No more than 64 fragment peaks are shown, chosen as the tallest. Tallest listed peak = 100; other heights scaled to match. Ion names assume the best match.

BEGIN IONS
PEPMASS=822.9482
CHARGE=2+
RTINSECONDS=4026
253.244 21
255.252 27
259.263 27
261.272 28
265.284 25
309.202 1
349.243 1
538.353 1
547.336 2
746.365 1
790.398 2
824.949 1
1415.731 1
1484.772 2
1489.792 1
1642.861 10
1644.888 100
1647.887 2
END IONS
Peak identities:
y2: 538.353
b2: 547.336
precursor: 1644.888
Possible identities: {"[+304.2071]-LETQTDDSK[+304.2071]": "90%"}
PTMs: a TMTpro tag on the N-terminus and a TMTpro tag on K9; Monoisotopic mass: 1643.8863 Da; Matched intensity: 40%; Backbone bonds with an ion: 2 of 8; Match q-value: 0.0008; Precursor neutral mass: 1643.882 Da

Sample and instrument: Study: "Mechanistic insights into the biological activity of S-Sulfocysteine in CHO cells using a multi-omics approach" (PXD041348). Organism(s): Cricetulus griseus. Conditions of this sample: run type: fraction series; strain: CHO-K1 GS; material: cells; extract: tryptic peptides, high pH reversed-phase fraction; fraction: fraction 1. The peptides result from digestion with trypsin. The spectra were recorded on timsTOF Pro.